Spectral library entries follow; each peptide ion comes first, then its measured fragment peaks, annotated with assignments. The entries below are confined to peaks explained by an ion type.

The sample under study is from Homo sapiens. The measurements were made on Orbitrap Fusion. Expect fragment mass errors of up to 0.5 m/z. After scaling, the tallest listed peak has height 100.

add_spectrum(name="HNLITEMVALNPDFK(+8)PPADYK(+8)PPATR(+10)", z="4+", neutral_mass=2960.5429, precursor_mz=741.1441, peaks={185.14: (12, "y1"), 252.10: (14, "b2"), 276.28: (19, "y5²⁺"), 347.19: (7, "b3-H2O"), 365.26: (8, "b3"), 420.39: (13, "b7²⁺"), 454.28: (11, "y4"), 469.95: (17, "b8²⁺"), 478.31: (15, "b4"), 533.36: (6, "y5-H2O"), 551.35: (70, "y5"), 552.36: (15, "y5+i"), 561.40: (7, "b5-H2O"), 567.41: (11, "y10²⁺"), 576.11: (11, "y15³⁺"), 615.79: (58, "y11²⁺"), 680.39: (17, "a6"), 684.02: (9, "y12²⁺"), 690.39: (8, "b6-H2O"), 708.43: (39, "b6"), 709.39: (18, "b6+i"), 757.63: (9, "y13²⁺"), 815.04: (6, "y14²⁺"), 839.45: (52, "b7"), 840.45: (28, "b7+i"), 850.55: (18, "y7"), 851.51: (6, "y7+i"), 863.62: (37, "y15²⁺"), 920.63: (13, "y16²⁺"), 938.50: (19, "b8"), 939.51: (11, "b8+i"), 1009.53: (34, "b9"), 1010.51: (21, "b9+i"), 1133.59: (20, "y10"), 1134.59: (9, "y10+i"), 1230.67: (100, "y11"), 1231.63: (56, "y11+i")})
Confidence in the match: 99%